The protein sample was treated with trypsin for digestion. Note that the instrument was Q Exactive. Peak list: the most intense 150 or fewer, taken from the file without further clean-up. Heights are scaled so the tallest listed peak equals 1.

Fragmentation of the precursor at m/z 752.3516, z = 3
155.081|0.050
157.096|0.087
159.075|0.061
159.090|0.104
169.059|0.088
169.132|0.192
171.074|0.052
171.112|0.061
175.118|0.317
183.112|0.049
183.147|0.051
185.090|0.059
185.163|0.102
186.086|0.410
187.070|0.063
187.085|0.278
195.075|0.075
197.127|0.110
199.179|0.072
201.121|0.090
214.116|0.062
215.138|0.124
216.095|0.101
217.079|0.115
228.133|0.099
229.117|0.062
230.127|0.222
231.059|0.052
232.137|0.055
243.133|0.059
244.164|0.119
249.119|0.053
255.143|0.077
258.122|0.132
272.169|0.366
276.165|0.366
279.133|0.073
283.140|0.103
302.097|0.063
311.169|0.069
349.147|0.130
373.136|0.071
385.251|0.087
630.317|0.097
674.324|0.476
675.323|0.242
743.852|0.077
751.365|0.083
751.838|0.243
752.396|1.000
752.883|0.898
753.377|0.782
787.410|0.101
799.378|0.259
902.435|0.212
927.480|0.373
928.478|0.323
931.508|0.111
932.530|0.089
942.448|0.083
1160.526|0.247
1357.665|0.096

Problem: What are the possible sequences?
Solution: GQYFTNTSPVNGSDIC(+57.02)EIPR, 0.99

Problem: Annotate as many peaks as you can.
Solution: 169.059 is b2-NH3; 175.118 is y1; 186.086 is b2; 255.143 is y2-NH3; 272.169 is y2; 311.169 is int PVN; 349.147 is b3; 385.251 is y3; 674.324 is y5; 675.323 is y5+i; 787.410 is y6; 902.435 is y7; 1160.526 is y10

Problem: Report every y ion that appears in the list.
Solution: y1, y2, y3, y5, y6, y7 and y10.

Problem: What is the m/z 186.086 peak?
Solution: The peak at m/z 186.086 is the ion b2, which here means the first 2 residues (GQ), charge 1+.